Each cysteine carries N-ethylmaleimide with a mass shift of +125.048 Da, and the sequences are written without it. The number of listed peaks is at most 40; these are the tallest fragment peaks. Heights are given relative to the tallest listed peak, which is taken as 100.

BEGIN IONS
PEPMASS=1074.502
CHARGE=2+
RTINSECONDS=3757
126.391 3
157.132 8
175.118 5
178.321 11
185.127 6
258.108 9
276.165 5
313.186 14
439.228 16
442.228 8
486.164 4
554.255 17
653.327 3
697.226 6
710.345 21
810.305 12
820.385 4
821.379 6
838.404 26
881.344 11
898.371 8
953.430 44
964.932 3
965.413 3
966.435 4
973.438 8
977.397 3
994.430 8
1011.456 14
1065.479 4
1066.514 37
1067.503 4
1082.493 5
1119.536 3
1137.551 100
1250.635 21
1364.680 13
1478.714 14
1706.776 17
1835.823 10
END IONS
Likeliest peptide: AIQECNNIALDQGVDYTR
Posterior probability: 99%
Chemical formula: C90H142N26O33S | Explained intensity: 89% | Bonds covered: 16 of 17 | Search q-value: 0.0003 | Precursor neutral mass: 2146.989 Da | Residues whose order the peaks leave open: A1-I2
Annotated peaks:
mz,ion
175.118,y1+
276.165,y2+
439.228,y3+
554.255,y4+
653.327,y5+
710.345,y6+
838.404,y7+
953.430,y8+
1066.514,y9+
1137.551,y10+
1250.635,y11+
1364.680,y12+
1478.714,y13+
1706.776,y14+
1835.823,y15+
185.127,b2+
313.186,b3+
442.228,b4+
898.371,b7+
1011.456,b8+
1082.493,b9+
820.385,y7-H2O+
821.379,y7-NH3+
1119.536,y10-H2O+
973.438,y16-H2O++
881.344,b7-NH3+
994.430,b8-NH3+
157.132,a2+
258.108,internal QE
486.164,internal QEC

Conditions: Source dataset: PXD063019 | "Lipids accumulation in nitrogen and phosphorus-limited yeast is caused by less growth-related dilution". Species listed for the study: Yarrowia lipolytica and Rhodotorula toruloides. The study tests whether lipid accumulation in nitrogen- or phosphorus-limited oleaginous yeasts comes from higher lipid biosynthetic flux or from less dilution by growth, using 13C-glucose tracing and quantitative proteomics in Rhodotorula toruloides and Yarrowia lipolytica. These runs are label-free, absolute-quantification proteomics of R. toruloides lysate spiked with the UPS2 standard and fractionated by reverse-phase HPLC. Proteins were digested with trypsin. Fragmentation: HCD.